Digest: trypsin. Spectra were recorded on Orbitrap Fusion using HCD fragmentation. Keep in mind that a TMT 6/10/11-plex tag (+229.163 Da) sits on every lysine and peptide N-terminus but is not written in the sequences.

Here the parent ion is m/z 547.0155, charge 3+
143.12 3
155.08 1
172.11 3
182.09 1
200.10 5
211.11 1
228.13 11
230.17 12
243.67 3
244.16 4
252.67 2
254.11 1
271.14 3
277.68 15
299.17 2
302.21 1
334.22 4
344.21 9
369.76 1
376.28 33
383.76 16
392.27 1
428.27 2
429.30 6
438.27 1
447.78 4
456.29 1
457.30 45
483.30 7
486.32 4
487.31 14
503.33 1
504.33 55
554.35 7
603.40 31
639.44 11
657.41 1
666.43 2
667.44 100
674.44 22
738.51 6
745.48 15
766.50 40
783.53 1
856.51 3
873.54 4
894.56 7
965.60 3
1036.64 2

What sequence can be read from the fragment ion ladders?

The precursor ion at m/z 547.0155 carries charge 3+, so its neutral mass is 1638.025 Da.

Reading the y ions from the C-terminus, with water plus a proton (19.018) as the start:
y1 376.28: +357.26 = K(+229.16)
y2 504.33: +128.05 = Q
y3 603.40: +99.07 = V
y4 674.44: +71.04 = A
y5 745.48: +71.04 = A
y6 873.54: +128.06 = Q
Subtract the last y ion from the whole peptide (MH+): 765.49 = a gap, left open

The b ions, taken from the N-terminus, build up from a proton (1.007):
b1 344.21: +343.20 = N with the terminal +229.16
b2 457.30: +113.09 = L/I
b3 554.35: +97.05 = P
b4 667.44: +113.09 = L/I
b5 766.50: +99.06 = V
b6 894.56: +128.06 = Q
b7 965.60: +71.04 = A
b8 1036.64: +71.04 = A
Going from the last b ion to the whole peptide (MH+ minus water): 584.38 = a gap, left open

Calculated mass 1638.023 Da; matched peptide NLPLVQAAVQK. These steps cannot tell L from I.

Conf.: 99%
Peak assignments:
mz,ion
667.44,b4
504.33,y2
457.30,b2
766.50,b5
376.28,y1
603.40,y3
674.44,y4
745.48,y5
487.31,y2-NH3
230.17,cleaved tag
228.13,internal VQ
639.44,a4
344.21,b1
894.56,b6
554.35,b3
738.51,a5
429.30,a2
200.10,internal QA
486.32,y2-H2O
873.54,y6
244.16,y2-NH3^2
965.60,b7
271.14,internal QAA
856.51,y6-NH3
172.11,internal QA-CO
1036.64,b8
299.17,internal VQA
252.67,y2^2
302.21,y3^2
438.27,internal PLVQ
657.41,y4-NH3